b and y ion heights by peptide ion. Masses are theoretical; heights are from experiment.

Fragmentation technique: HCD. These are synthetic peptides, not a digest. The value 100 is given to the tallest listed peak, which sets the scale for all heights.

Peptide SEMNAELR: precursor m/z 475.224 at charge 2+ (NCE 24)
175.119 6 y1+
217.082 75 b2+
288.203 12 y2+
301.666 1 y5++
348.122 5 b3+
367.187 18 y6++
417.246 14 y3+
431.708 2 y7++
462.165 3 b4+
488.283 24 y4+
533.202 3 b5+
602.326 52 y5+
662.245 1 b6+
733.366 100 y6+
775.329 1 b7+
862.409 2 y7+

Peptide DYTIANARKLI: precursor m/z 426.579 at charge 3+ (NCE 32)
132.102 16 y1+
187.144 100 y3++
245.186 6 y2+
279.098 10 b2+
357.735 5 y6++
373.281 2 y3+
380.145 3 b3+
393.253 33 y7++
449.795 22 y8++
500.319 29 y9++
529.382 3 y4+
573.817 2 b10++
600.419 9 y5+
714.462 21 y6+
785.499 83 y7+
898.583 3 y8+

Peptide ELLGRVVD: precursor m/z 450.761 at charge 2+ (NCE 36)
134.045 13 y1+
233.113 5 y2+
243.134 10 b2+
329.698 1 y6++
332.182 1 y3+
488.283 5 y4+
545.304 100 y5+
569.341 5 b5+
658.388 96 y6+
668.409 2 b6+
767.477 1 b7+
771.472 4 y7+

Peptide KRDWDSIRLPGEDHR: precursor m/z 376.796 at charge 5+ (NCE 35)
143.105 1 b2++
156.593 22 y2++
175.119 61 y1+
200.619 2 b3++
214.106 12 y3++
237.445 1 y6+++
285.203 2 b2+
293.658 1 b4++
307.138 1 y5++
312.178 100 y2+
353.189 4 b8+++
355.664 10 y6++
364.868 8 y9+++
393.879 3 y10+++
400.230 7 b3+
427.205 11 y3+
451.230 2 b7++
490.257 6 y8++
529.281 7 b8++
546.799 26 y9++
556.247 5 y4+
569.285 4 b14+++
585.823 3 b9++
590.315 9 y10++
613.269 16 y5+
647.829 3 y11++
662.860 3 b11++
701.337 1 b5+
710.322 8 y6+
823.406 1 y7+

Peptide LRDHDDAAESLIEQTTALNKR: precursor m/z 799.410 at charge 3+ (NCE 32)
175.119 18 y1+
270.192 2 b2+
303.214 5 y2+
351.716 4 y6++
376.670 12 b6++
385.219 5 b3+
402.240 6 y7++
412.188 28 b7++
417.257 9 y3+
447.707 32 b8++
466.270 4 y8++
512.228 53 b9++
522.278 8 b4+
530.341 14 y4+
530.791 11 y9++
555.744 100 b10++
587.333 5 y10++
601.378 21 y5+
612.286 26 b11++
637.305 11 b5+
643.875 4 y11++
668.828 14 b12++
687.391 4 y12++
702.426 39 y6+
733.350 16 b13++
752.332 15 b6+
797.379 8 b14++
803.473 53 y7+
822.949 2 y15++
823.369 8 b7+
847.903 3 b15++
894.406 10 b8+
931.532 44 y8+
1023.449 13 b9+
1060.575 75 y9+
1110.481 15 b10+
1173.659 33 y10+
1223.565 25 b11+
1286.743 4 y11+
1336.649 10 b12+
1373.775 5 y12+
1465.692 8 b13+
1593.750 2 b14+

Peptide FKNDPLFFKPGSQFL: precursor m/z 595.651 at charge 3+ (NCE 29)
132.102 100 y1+
276.171 27 b2+
279.170 72 y2+
301.650 8 b5++
431.727 16 b7++
505.241 52 b4+
535.787 13 y9++
602.293 24 b5+
648.335 45 y6+
689.861 9 b12++
698.369 14 y12++
715.377 41 b6+
753.891 71 b13++
776.430 21 y7+
827.425 25 b14++
862.446 27 b7+
923.499 33 y8+
1009.514 28 b8+
1070.567 35 y9+

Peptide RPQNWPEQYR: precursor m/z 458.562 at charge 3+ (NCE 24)
175.119 4 y1+
233.624 1 y3++
248.635 1 b4++
254.161 13 b2+
338.182 3 y2+
341.675 9 b5++
346.672 37 y5++
382.220 10 b3+
390.201 1 b6++
439.711 3 y6++
454.722 1 b7++
466.241 15 y3+
496.263 57 b4+
595.283 22 y4+
682.342 25 b5+
692.336 100 y5+
878.416 1 y6+
908.437 1 b7+

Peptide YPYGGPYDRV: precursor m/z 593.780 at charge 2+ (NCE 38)
118.086 1 y1+
261.123 22 b2+
274.187 23 y2+
325.169 3 y5++
353.680 1 y6++
389.214 3 y3+
424.187 1 b3+
463.722 1 y8++
481.208 2 b4+
512.248 6 y9++
535.241 1 b9++
538.230 1 b5+
552.278 4 y4+
649.330 13 y5+
706.352 18 y6+
763.373 100 y7+
926.437 88 y8+
1023.489 15 y9+

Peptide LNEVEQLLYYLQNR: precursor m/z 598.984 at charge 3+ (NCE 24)
175.119 2 y1+
228.134 8 b2+
265.656 4 y4++
289.162 11 y2+
347.188 14 y5++
357.177 16 b3+
417.220 37 y3+
428.719 21 y6++
456.245 5 b4+
485.261 6 y7++
530.305 53 y4+
541.803 1 y8++
585.288 5 b5+
670.354 1 y10++
693.368 80 y5+
713.346 30 b6+
826.430 52 b7+
856.431 100 y6+
939.515 23 b8+
969.515 15 y7+
1082.599 3 y8+
1102.578 12 b9+
1265.641 2 b10+